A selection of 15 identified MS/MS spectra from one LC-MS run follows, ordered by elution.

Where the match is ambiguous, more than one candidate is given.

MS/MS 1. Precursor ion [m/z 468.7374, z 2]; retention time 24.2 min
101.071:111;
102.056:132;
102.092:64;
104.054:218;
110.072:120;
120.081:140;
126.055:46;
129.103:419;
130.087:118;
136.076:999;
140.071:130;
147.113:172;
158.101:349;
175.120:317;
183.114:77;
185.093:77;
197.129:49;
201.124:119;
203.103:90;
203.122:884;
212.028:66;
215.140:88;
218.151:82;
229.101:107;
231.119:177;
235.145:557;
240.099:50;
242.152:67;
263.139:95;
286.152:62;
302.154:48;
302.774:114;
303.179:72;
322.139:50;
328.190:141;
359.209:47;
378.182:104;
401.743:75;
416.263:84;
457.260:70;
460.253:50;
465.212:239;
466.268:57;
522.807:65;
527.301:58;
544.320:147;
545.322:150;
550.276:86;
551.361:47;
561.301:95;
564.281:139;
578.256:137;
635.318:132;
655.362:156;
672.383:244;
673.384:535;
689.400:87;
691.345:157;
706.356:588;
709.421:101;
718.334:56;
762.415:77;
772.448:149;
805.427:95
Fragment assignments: 147.113 (y1), 218.151 (y2), 378.182 (y3), 465.212 (y4), 564.281 (y5), 635.318 (y6), 706.356 (y7), 805.427 (y8), 231.119 (b2), 302.154 (b3), 129.103 (y1-H2O), 130.087 (y1-NH3), 201.124 (y2-NH3), 203.122 (a2), 242.152 (int. VAA), 104.054 (M immonium)
Best match: MVAAVSC[+57.0215]AK (0.99)
Formula: C38H69N11O12S2
Taxon: Rattus norvegicus
Observed mass: 935.460 Da

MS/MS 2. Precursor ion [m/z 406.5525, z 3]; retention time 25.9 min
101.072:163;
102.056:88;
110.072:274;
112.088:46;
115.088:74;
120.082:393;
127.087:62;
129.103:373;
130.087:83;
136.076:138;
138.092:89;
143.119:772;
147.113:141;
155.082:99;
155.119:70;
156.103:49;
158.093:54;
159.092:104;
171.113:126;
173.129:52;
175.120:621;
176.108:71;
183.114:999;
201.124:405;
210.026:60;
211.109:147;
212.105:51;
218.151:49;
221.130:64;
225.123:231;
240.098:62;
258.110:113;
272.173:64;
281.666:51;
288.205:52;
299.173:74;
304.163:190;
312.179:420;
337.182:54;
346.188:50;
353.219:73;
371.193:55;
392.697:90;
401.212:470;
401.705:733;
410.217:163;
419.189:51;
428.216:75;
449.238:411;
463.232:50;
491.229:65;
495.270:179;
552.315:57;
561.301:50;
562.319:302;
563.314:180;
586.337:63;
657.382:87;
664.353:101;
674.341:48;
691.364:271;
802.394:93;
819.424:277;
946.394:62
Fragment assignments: 175.120 (y1), 312.179 (y2), 449.238 (y3), 225.123 (y3++), 562.319 (y4), 281.666 (y4++), 691.364 (y5), 346.188 (y5++), 819.424 (y6), 410.217 (y6++), 495.270 (y8++), 158.093 (y1-NH3), 674.341 (y5-NH3), 337.182 (y5-H2O++), 802.394 (y6-NH3), 401.212 (y6-H2O++), 401.705 (y6-NH3++), 211.109 (b2-H2O), 102.056 (a1), 201.124 (a2), 143.119 (int. GI-CO), 171.113 (int. GI), 240.098 (int. QE-H2O), 258.110 (int. QE), 299.173 (int. GIQ), 371.193 (int. IQE), 428.216 (int. GIQE), 101.072 (Q immonium), 110.072 (H immonium), 112.088 (R-NH3 immonium)
Best match: EVGIQEIHHR (0.99)
Formula: C52H84N18O16
Observed mass: 1216.636 Da

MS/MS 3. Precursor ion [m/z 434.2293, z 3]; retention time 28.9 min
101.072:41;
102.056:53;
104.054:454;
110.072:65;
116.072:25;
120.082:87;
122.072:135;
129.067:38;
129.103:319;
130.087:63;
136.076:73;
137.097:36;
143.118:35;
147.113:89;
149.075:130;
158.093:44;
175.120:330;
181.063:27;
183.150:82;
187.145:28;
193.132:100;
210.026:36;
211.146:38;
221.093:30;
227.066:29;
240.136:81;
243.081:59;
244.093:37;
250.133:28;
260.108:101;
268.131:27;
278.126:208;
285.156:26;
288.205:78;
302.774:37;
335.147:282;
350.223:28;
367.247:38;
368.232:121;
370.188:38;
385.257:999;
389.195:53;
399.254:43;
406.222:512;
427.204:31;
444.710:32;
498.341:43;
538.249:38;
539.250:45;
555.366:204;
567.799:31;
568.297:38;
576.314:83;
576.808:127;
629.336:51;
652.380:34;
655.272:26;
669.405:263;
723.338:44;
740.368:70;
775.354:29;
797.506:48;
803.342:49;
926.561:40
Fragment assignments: 175.120 (y1), 288.205 (y2), 385.257 (y3), 193.132 (y3++), 498.341 (y4), 555.366 (y5), 669.405 (y6), 797.506 (y7), 399.254 (y7++), 260.108 (b2), 803.342 (b7), 158.093 (y1-NH3), 367.247 (y3-H2O), 368.232 (y3-NH3), 652.380 (y6-NH3), 576.314 (y10-H2O++), 576.808 (y10-NH3++), 243.081 (b2-NH3), 183.150 (int. IP-CO), 211.146 (int. IP), 244.093 (int. QD), 285.156 (int. NGI), 101.072 (Q immonium), 102.056 (E immonium), 104.054 (M immonium)
Best match: MQDEKNGIPIR (0.99)
Formula: C54H93N17O18S
Observed mass: 1299.666 Da

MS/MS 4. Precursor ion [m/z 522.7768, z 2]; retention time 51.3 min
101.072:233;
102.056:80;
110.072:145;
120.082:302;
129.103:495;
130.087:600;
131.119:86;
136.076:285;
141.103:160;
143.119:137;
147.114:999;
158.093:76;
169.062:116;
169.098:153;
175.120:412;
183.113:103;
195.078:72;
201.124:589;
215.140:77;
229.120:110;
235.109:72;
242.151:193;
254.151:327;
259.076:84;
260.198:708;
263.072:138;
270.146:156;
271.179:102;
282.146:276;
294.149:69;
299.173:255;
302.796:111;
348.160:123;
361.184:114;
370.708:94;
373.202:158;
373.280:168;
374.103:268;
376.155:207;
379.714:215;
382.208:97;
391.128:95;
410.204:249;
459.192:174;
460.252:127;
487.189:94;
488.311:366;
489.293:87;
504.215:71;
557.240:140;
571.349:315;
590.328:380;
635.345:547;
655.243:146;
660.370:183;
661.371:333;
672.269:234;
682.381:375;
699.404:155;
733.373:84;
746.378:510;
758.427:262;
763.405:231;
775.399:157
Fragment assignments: 147.114 (y1), 260.198 (y2), 373.280 (y3), 488.311 (y4), 635.345 (y5), 763.405 (y6), 382.208 (y6++), 169.062 (b2), 282.146 (b3), 410.204 (b4), 557.240 (b5), 672.269 (b6), 129.103 (y1-H2O), 130.087 (y1-NH3), 571.349 (y5-CH4SO), 699.404 (y6-CH4SO), 746.378 (y6-NH3), 373.202 (y6-H2O++), 655.243 (b6-NH3), 254.151 (a3), 201.124 (int. DI-CO), 229.120 (int. DI), 242.151 (int. LQ), 263.072 (int. M[+15.9949]D), 299.173 (int. GLQ), 376.155 (int. M[+15.9949]DI), 391.128 (int. QM[+15.9949]D), 504.215 (int. LQM[+15.9949]D), 101.072 (Q immonium)
Best match: [-17.0265]-QGLQM[+15.9949]DILK (0.99)
Formula: C45H77N11O15S
Observed mass: 1043.539 Da

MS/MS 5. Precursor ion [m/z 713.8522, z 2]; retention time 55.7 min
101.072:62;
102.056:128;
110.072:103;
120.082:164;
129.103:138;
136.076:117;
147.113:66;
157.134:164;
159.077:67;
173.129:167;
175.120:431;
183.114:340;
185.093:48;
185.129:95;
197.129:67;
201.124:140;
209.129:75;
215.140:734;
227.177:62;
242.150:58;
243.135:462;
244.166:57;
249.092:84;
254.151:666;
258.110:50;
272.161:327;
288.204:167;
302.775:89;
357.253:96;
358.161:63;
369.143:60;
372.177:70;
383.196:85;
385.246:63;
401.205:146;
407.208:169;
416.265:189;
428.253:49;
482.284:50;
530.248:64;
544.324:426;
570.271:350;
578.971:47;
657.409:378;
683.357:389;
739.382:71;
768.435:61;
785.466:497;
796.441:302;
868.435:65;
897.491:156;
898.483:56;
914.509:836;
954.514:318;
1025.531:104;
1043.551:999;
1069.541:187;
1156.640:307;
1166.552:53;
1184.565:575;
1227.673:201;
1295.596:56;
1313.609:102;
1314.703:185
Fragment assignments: 175.120 (y1), 407.208 (y3), 570.271 (y4), 683.357 (y5), 796.441 (y6), 897.491 (y7), 954.514 (y8), 1069.541 (y9), 1184.565 (y10), 1313.609 (y11), 243.135 (b2), 358.161 (b3), 1166.552 (y10-H2O), 1295.596 (y11-H2O), 215.140 (a2), 254.151 (int. GTL-H2O), 272.161 (int. GTL), 385.246 (int. GTLL), 102.056 (E immonium), 136.076 (Y immonium)
Best match: LEDDGTLLYTMR (0.99)
Formula: C61H99N15O22S
Observed mass: 1425.690 Da

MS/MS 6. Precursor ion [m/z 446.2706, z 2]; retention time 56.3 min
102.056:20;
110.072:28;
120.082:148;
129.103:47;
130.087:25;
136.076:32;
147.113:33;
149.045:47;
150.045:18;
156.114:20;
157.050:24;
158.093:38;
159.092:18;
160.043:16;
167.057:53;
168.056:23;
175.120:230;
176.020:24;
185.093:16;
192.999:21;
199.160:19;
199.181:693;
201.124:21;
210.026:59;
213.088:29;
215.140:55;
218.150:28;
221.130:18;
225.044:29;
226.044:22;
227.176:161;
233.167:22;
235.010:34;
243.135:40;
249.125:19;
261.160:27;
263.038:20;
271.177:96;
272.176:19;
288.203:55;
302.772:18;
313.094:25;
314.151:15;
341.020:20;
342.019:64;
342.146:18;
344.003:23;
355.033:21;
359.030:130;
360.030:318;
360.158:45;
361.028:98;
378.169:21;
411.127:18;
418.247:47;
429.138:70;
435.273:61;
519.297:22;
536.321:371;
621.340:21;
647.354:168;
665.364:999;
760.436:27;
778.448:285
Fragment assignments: 175.120 (y1), 288.203 (y2), 435.273 (y3), 536.321 (y4), 665.364 (y5), 778.448 (y6), 227.176 (b2), 158.093 (y1-NH3), 271.177 (y2-NH3), 418.247 (y3-NH3), 519.297 (y4-NH3), 647.354 (y5-H2O), 760.436 (y6-H2O), 199.181 (a2), 215.140 (int. LE-CO), 221.130 (int. TF-CO), 233.167 (int. FL-CO), 243.135 (int. LE), 249.125 (int. TF), 261.160 (int. FL), 360.158 (int. ETF-H2O), 378.169 (int. ETF), 102.056 (E immonium), 120.082 (F immonium)
Best match: LLETFLR (0.98)
Formula: C42H70N10O11
Observed mass: 890.527 Da

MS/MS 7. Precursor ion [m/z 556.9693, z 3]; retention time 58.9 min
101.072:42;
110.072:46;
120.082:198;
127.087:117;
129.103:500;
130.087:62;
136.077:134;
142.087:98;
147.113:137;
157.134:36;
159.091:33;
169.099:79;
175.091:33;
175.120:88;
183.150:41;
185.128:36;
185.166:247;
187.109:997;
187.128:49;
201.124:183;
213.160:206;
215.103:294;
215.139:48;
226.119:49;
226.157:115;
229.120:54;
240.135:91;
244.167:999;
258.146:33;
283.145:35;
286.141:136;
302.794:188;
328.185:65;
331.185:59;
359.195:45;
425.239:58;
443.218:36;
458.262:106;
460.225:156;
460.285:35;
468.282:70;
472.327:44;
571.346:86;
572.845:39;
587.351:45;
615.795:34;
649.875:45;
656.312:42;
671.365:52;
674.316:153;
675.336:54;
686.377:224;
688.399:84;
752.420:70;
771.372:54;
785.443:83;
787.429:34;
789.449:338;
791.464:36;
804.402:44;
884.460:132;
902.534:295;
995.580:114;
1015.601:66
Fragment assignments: 147.113 (y1), 244.167 (y2), 359.195 (y3), 458.262 (y4), 571.346 (y5), 686.377 (y6), 785.443 (y7), 995.580 (y9), 215.103 (b2), 286.141 (b3), 674.316 (b6), 771.372 (b7), 884.460 (b8), 129.103 (y1-H2O), 130.087 (y1-NH3), 226.157 (y2-H2O), 656.312 (b6-H2O), 187.109 (a2), 258.146 (a3), 201.124 (int. DI-CO), 229.120 (int. DI), 328.185 (int. LVD), 425.239 (int. PLVD), 443.218 (int. DIVD), 460.225 (int. AMKE), 468.282 (int. KEPL)
Best match: DVAMKEPLVDIVDPK (0.99)
Formula: C74H125N17O24S
Observed mass: 1667.886 Da
Probable co-eluting peptide: VLITTDLLAR (2+), giving 175.120 (y1), 213.160 (b2), 472.327 (y4), 587.351 (y5), 688.399 (y6), 789.449 (y7), 902.534 (y8)

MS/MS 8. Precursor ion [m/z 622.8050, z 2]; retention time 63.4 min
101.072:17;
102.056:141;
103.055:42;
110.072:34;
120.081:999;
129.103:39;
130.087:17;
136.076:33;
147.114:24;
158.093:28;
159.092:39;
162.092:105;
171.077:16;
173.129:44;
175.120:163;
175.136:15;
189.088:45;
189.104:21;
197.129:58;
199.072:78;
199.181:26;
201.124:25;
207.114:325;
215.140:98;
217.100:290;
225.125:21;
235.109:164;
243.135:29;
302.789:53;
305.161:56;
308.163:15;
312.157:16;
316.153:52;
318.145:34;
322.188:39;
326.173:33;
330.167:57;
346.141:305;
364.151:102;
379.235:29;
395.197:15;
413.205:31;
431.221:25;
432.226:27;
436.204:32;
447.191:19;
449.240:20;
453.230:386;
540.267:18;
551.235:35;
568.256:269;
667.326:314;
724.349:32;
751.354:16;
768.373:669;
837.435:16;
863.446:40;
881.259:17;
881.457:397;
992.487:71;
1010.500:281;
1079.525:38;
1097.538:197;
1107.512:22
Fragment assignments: 175.120 (y1), 322.188 (y2), 453.230 (y3), 568.256 (y4), 667.326 (y5), 768.373 (y6), 881.457 (y7), 1010.500 (y8), 1097.538 (y9), 235.109 (b2), 364.151 (b3), 158.093 (y1-NH3), 305.161 (y2-NH3), 436.204 (y3-NH3), 551.235 (y4-NH3), 751.354 (y6-NH3), 863.446 (y7-H2O), 432.226 (y7-H2O++), 992.487 (y8-H2O), 1079.525 (y9-H2O), 540.267 (y9-H2O++), 217.100 (b2-H2O), 346.141 (b3-H2O), 207.114 (a2), 173.129 (int. TV-CO), 197.129 (int. LT-H2O), 201.124 (int. TV), 215.140 (int. LT), 225.125 (int. EL-H2O), 243.135 (int. EL), 312.157 (int. SEL-H2O), 316.153 (int. TVD), 330.167 (int. SEL), 447.191 (int. TVDM), 102.056 (E immonium), 120.081 (F immonium)
Best match: FSELTVDMFR (0.99)
Formula: C56H85N13O17S
Observed mass: 1243.595 Da

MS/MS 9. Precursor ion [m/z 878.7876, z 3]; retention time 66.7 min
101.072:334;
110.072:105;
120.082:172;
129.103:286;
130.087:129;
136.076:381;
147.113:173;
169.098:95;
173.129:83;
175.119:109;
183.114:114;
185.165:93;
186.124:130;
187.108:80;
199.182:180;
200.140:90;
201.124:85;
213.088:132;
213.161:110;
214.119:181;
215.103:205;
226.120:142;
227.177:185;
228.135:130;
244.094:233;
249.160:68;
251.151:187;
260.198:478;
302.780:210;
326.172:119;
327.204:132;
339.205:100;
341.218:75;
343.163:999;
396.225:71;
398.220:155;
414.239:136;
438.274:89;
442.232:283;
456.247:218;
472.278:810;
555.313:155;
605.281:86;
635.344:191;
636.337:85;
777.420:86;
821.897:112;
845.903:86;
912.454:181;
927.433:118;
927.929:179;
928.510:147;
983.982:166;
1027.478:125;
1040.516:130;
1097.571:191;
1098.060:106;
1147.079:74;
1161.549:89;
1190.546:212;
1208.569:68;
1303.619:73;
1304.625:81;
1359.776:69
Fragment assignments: 147.113 (y1), 260.198 (y2), 472.278 (y4), 635.344 (y5), 912.454 (y7), 1027.478 (y8), 1190.546 (y9), 1303.619 (y10), 845.903 (y14++), 927.433 (y15++), 983.982 (y16++), 1040.516 (y17++), 215.103 (b2), 343.163 (b3), 442.232 (b4), 555.313 (b5), 129.103 (y1-H2O), 130.087 (y1-NH3), 187.108 (a2), 414.239 (a4), 185.165 (int. VI-CO), 199.182 (int. II-CO), 200.140 (int. QV-CO), 213.088 (int. PD), 213.161 (int. VI), 227.177 (int. II), 228.135 (int. QV), 244.094 (int. DQ), 326.172 (int. PDL), 341.218 (int. QVI), 456.247 (int. DQVI), 101.072 (Q immonium), 136.076 (Y immonium), 927.929 (y15++ isotope), 1304.625 (y10 isotope)
Best match: VDQVIILYSGDKIYDNYYPDLK (0.99)
Formula: C123H184N26O38
Observed mass: 2633.341 Da

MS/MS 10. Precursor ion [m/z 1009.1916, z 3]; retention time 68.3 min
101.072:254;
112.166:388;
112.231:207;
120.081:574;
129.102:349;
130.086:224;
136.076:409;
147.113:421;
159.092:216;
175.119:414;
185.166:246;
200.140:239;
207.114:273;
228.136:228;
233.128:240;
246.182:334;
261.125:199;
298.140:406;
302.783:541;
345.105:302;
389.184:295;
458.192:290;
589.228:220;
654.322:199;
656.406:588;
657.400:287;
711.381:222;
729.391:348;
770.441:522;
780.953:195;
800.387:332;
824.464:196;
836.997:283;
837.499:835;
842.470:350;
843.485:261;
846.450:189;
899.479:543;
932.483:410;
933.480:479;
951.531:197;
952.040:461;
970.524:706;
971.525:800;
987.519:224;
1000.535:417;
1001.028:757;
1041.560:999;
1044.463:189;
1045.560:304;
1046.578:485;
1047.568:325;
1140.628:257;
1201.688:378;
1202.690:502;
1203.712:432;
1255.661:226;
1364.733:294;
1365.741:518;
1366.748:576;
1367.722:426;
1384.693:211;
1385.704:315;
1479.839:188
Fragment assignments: 147.113 (y1), 246.182 (y2), 656.406 (y6), 770.441 (y7), 899.479 (y8), 970.524 (y9), 1041.560 (y10), 1140.628 (y11), 1255.661 (y12), 1384.693 (y13), 729.391 (b7), 842.470 (b8), 129.102 (y1-H2O), 130.086 (y1-NH3), 711.381 (b7-H2O), 824.464 (b8-H2O), 207.114 (a2), 298.140 (int. PEA), 101.072 (Q immonium), 120.081 (F immonium), 971.525 (y9 isotope), 1385.704 (y13 isotope)
Best match: SFQGPVLIGSSQGGVNIEDVAAENPEAIVK (0.90)
Formula: C132H213N35O46
Observed mass: 3024.553 Da

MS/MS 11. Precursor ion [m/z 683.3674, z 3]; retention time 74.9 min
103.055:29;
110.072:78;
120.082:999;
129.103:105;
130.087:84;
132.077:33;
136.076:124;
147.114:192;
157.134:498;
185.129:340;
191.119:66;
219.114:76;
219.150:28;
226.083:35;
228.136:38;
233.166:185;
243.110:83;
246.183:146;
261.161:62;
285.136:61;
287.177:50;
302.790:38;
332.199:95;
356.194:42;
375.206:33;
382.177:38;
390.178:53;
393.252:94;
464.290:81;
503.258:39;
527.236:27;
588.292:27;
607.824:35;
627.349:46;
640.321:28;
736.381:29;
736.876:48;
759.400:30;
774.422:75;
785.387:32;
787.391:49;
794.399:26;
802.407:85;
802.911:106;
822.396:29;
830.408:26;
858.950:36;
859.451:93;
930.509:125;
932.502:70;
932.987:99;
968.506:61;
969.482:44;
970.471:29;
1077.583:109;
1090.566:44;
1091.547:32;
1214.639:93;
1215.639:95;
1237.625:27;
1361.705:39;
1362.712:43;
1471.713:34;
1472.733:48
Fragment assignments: 147.114 (y1), 246.183 (y2), 393.252 (y3), 464.290 (y4), 627.349 (y5), 774.422 (y6), 930.509 (y8), 1077.583 (y9), 1214.639 (y10), 607.824 (y10++), 1361.705 (y11), 802.407 (y13++), 858.950 (y14++), 185.129 (b2), 332.199 (b3), 129.103 (y1-H2O), 130.087 (y1-NH3), 1472.733 (y12-NH3), 736.876 (y12-NH3++), 157.134 (a2), 191.119 (int. AF-CO), 219.114 (int. AF), 228.136 (int. LN), 233.166 (int. FL-CO), 243.110 (int. NQ), 261.161 (int. FL), 285.136 (int. FH), 356.194 (int. LNQ), 375.206 (int. FLN), 382.177 (int. FYA), 390.178 (int. NQF), 527.236 (int. NQFH), 110.072 (H immonium), 120.082 (F immonium), 136.076 (Y immonium), 802.911 (y13++ isotope), 1215.639 (y10 isotope), 1362.712 (y11 isotope)
Best match: LAFLNQFHFGVFYAFVK (0.99)
Formula: C105H142N22O21
Observed mass: 2047.080 Da

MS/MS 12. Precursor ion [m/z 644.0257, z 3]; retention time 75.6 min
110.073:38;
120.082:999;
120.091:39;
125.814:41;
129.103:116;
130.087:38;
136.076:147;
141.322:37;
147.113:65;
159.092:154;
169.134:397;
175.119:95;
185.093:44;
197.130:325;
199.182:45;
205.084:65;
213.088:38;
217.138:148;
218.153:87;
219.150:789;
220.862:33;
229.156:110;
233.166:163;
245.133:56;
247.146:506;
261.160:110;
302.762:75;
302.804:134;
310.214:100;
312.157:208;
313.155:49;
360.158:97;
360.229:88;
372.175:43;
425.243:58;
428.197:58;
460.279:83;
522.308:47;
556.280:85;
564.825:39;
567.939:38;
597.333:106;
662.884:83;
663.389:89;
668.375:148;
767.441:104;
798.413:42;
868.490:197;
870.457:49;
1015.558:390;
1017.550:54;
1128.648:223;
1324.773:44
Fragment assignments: 147.113 (y1), 218.153 (y2), 460.279 (y4), 597.333 (y5), 668.375 (y6), 767.441 (y7), 868.490 (y8), 1015.558 (y9), 1128.648 (y10), 564.825 (y10++), 1324.773 (y12), 662.884 (y12++), 247.146 (b2), 360.229 (b3), 129.103 (y1-H2O), 130.087 (y1-NH3), 219.150 (a2), 169.134 (int. PV-CO), 185.093 (int. DP-CO), 197.130 (int. PV), 213.088 (int. DP), 217.138 (int. LM-CO), 233.166 (int. FL-CO), 245.133 (int. LM), 261.160 (int. FL), 310.214 (int. PVI), 312.157 (int. DPV), 360.158 (int. LMD), 425.243 (int. DPVI), 110.073 (H immonium), 120.082 (F immonium), 663.389 (y12++ isotope)
Best match: VFLMDPVIFTVAHLEAK (0.99)
Formula: C92H144N20O23S
Observed mass: 1929.055 Da

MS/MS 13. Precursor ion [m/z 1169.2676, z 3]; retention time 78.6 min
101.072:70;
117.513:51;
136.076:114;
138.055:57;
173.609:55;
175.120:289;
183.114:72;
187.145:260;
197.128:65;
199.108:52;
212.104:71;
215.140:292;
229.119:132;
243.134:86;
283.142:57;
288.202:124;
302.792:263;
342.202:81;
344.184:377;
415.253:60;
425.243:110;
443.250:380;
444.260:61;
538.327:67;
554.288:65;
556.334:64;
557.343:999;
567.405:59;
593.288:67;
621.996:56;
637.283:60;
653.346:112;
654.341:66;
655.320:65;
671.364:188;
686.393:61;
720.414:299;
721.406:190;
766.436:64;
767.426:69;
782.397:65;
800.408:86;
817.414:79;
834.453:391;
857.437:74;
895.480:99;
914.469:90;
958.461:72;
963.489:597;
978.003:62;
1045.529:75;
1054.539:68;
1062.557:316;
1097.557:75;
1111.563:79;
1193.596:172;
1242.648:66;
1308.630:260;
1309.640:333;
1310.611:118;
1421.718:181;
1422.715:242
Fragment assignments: 175.120 (y1), 288.202 (y2), 557.343 (y5), 720.414 (y6), 834.453 (y7), 963.489 (y8), 1062.557 (y9), 1193.596 (y10), 1308.630 (y11), 1421.718 (y12), 215.140 (b2), 344.184 (b3), 443.250 (b4), 556.334 (b5), 671.364 (b6), 817.414 (y7-NH3), 1045.529 (y9-NH3), 197.128 (b2-H2O), 425.243 (b4-H2O), 538.327 (b5-H2O), 653.346 (b6-H2O), 766.436 (b7-H2O), 895.480 (b8-H2O), 187.145 (a2), 415.253 (a4), 199.108 (int. PT), 229.119 (int. EV), 243.134 (int. LE), 342.202 (int. LEV), 101.072 (Q immonium), 136.076 (Y immonium), 1309.640 (y11 isotope), 1422.715 (y12 isotope)
Best match: TLEVLDLEGTGLTNQSAQTLLDMVENYPTALR (0.90)
Formula: C151H249N39O54S
Observed mass: 3504.781 Da

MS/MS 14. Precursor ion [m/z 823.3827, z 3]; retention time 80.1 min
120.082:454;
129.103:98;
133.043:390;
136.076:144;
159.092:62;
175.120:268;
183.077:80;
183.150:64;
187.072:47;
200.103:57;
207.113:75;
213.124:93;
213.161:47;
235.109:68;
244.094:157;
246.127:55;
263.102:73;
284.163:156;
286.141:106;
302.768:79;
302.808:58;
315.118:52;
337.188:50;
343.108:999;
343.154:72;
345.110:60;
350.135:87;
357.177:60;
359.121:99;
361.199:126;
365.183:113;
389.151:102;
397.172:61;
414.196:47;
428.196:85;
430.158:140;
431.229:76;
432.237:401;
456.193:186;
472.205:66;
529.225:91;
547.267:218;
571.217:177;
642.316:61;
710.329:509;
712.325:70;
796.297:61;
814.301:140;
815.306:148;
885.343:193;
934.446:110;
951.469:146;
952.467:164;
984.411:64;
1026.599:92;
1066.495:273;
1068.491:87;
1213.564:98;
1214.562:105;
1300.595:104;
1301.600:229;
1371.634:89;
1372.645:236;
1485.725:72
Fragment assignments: 175.120 (y1), 361.199 (y2), 432.237 (y3), 547.267 (y4), 710.329 (y5), 951.469 (y7), 1066.495 (y8), 1213.564 (y9), 1300.595 (y10), 1371.634 (y11), 183.077 (b2), 343.108 (b3), 456.193 (b4), 571.217 (b5), 814.301 (b7), 885.343 (b8), 984.411 (b9), 934.446 (y7-NH3), 796.297 (b7-H2O), 428.196 (a4), 187.072 (int. DA), 207.113 (int. SF-CO), 213.161 (int. VI), 235.109 (int. SF), 244.094 (int. DQ), 263.102 (int. FD), 286.141 (int. DAV), 350.135 (int. SFD), 357.177 (int. LDQ), 359.121 (int. DQD), 389.151 (int. C[+57.0215]LD), 414.196 (int. QDAV), 430.158 (int. DQDA), 472.205 (int. LDQD), 120.082 (F immonium), 133.043 (C(cam) immonium), 136.076 (Y immonium), 159.092 (W immonium), 952.467 (y7 isotope), 1214.562 (y9 isotope)
Best match: [-17.0265]-QAC[+57.0215]LDQDAVIASFDQLYDAWR (0.99)
Formula: C109H158N28O36S
Observed mass: 2467.126 Da

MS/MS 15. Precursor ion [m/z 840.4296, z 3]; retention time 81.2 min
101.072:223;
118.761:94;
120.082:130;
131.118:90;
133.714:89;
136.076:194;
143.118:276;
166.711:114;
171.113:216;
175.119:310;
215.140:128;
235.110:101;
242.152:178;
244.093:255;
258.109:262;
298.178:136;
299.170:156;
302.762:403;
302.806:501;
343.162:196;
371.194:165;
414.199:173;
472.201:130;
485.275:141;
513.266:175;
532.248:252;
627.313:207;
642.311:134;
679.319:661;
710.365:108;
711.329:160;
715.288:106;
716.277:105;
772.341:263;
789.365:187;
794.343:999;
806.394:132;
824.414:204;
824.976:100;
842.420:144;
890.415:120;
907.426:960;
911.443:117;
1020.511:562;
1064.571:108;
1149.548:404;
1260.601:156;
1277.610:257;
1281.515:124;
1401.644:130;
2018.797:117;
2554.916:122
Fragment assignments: 175.119 (y1), 532.248 (y4), 679.319 (y5), 794.343 (y6), 907.426 (y7), 1020.511 (y8), 1149.548 (y9), 1277.610 (y10), 171.113 (b2), 299.170 (b3), 414.199 (b4), 513.266 (b5), 642.311 (b6), 842.420 (b8), 711.329 (b7-H2O), 824.414 (b8-H2O), 911.443 (b9-H2O), 143.118 (a2), 485.275 (a5), 244.093 (int. QD), 258.109 (int. QE), 343.162 (int. VQD), 371.194 (int. IQE), 472.201 (int. QDVE), 101.072 (Q immonium), 120.082 (F immonium)
Best match: AVQDVESLSSLIQEILDFNQDR (0.99)
Formula: C108H175N29O40
Observed mass: 2518.267 Da

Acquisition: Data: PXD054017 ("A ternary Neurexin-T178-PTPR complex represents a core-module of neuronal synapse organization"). The study's record names Mus musculus and Rattus norvegicus. The protease here was trypsin. Fragmentation was done with HCD.